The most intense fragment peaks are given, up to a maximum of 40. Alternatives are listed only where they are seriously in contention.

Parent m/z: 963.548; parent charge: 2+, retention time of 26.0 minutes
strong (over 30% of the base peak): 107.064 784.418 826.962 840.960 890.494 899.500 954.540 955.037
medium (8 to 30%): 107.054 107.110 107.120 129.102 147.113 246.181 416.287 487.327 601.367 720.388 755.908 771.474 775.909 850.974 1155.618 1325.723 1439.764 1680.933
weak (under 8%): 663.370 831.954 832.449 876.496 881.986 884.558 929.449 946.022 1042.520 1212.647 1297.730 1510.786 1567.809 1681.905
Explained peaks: y1-H2O 129.102, y1 147.113, y2 246.181, y4 416.287, y5 487.327, y6 601.367, b12++ 663.370, b13++ 720.388, b14++ 755.908, y8 771.474, b15-NH3++ 775.909, b15++ 784.418, b16-H2O++ 831.954, b16-NH3++ 832.449, b16++ 840.960, y16++ 850.974, b17-NH3++ 881.986, y9 884.558, b17++ 890.494, y17++ 899.500, b8 929.449, prec-H2O++ 954.540, prec-NH3++ 955.037, b10 1155.618, b11 1212.647, a12 1297.730, b12 1325.723, b13 1439.764, b16 1680.933
Putative IDs:
#1 KPGMTREELIGINAGIVK [confident]
Mods: none | Theoretical neutral mass: 1925.0768 Da | Bond coverage: 12 of 17 | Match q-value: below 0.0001 | From protein: Malate dehydrogenase (mdh, F0RGC3) | Protein positions: 83-100

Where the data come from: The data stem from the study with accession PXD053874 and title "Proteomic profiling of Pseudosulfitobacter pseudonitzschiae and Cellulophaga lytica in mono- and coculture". Species in the dataset: Cellulophaga lytica and Pseudosulfitobacter pseudonitzschiae. Experimental condition: material: cells from agar colonies; medium: RMAR agar (1.2% agar). Proteolytic enzyme: trypsin. Peptides were fragmented with HCD and the spectra were recorded on Orbitrap Exploris 480.